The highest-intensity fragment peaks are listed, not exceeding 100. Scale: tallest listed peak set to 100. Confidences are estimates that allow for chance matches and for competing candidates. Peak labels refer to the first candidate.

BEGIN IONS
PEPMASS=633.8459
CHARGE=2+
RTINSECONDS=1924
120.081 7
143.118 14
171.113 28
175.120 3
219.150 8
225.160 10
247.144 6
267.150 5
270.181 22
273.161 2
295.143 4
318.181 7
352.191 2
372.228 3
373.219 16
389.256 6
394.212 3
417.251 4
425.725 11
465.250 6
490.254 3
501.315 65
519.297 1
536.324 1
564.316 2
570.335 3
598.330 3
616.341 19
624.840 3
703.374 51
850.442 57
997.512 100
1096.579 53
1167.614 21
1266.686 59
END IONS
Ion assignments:
* 175.120 = y1
* 373.219 = y3
* 501.315 = y4
* 616.341 = y5
* 703.374 = y6
* 352.191 = y6^2
* 850.442 = y7
* 425.725 = y7^2
* 997.512 = y8
* 1096.579 = y9
* 1167.614 = y10
* 171.113 = b2
* 270.181 = b3
* 417.251 = b4
* 564.316 = b5
* 598.330 = y5-H2O
* 490.254 = y8-H2O^2
* 143.118 = a2
* 389.256 = a4
* 536.324 = a5
* 624.840 = precursor-H2O^2
* 1266.686 = precursor
* 219.150 = internal-VF-CO
* 247.144 = internal-VF
* 267.150 = internal-FF-CO
* 295.143 = internal-FF
* 318.181 = internal-AVF
* 394.212 = internal-VFF
* 465.250 = internal-AVFF
* 120.081 = Imm-F
Best candidate: VAVFFSN[+0.9840]KPTR
Probability: 0.99
Alternatives: n/a
Modifications: deamidation on N7; Calculated mass: 1265.6768 Da; Explained intensity: 97%; Bonds covered: 9 of 10; Organism: Bos taurus; Residues whose order the peaks leave open: P9-T10

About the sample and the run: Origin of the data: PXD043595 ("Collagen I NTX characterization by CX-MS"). The sample under study is from Bos taurus. Recorded for this sample: material: tendon collagen I; extract: cyanogen bromide then trypsin digest. Proteolysis was carried out with trypsin. Data were collected on Q Exactive HF.